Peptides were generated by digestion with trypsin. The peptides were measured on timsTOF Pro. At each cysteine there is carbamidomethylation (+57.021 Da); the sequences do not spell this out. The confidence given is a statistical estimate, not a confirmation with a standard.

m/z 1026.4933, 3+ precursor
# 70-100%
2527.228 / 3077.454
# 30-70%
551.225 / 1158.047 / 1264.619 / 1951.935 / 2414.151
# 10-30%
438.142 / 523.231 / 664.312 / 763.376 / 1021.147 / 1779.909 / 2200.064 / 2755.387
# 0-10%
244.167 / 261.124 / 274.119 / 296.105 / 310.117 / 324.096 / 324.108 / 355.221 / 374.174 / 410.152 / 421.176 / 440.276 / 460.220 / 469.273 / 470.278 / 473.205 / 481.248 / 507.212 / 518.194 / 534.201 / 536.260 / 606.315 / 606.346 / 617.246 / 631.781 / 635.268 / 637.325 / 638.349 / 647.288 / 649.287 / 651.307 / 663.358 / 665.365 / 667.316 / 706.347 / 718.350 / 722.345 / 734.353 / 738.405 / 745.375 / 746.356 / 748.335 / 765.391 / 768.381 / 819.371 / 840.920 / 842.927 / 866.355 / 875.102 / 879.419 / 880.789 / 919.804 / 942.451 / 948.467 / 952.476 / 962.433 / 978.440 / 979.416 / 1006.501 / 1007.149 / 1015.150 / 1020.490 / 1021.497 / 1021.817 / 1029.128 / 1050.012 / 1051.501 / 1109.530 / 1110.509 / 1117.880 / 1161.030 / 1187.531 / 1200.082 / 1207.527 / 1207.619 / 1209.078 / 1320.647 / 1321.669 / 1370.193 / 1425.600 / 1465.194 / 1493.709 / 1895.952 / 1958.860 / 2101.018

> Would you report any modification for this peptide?
The answer is no.

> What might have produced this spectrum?
CYNILVDTFGDVPYTEALDIDGHPQPK
ID confidence: high

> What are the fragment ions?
{"244.17": "y2", "469.27": "y4", "606.35": "y5", "663.36": "y6", "1006.50": "y9", "840.92": "y15++", "1779.91": "y16", "1951.94": "y18", "1050.01": "y19++", "2200.06": "y20", "1158.05": "y21++", "2414.15": "y22", "2527.23": "y23", "1320.65": "y24++", "324.10": "b2", "438.14": "b3", "551.23": "b4", "664.31": "b5", "763.38": "b6", "1958.86": "b17", "534.20": "b4-NH3", "647.29": "b5-NH3", "745.38": "b6-H2O", "746.36": "b6-NH3", "962.43": "b8-NH3", "296.11": "a2", "410.15": "a3", "523.23": "a4", "1020.49": "parent-H2O+++", "3077.45": "parent", "261.12": "int(PY)", "310.12": "int(DGH)"}

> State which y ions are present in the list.
y2, y4, y5, y6, y9, y15, y16, y18, y19, y20, y21, y22, y23 and y24.

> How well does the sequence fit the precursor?
Referenced to the computed m/z of 1026.4902, the error is +3.0 ppm.

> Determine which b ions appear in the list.
b2, b3, b4, b5, b6 and b17.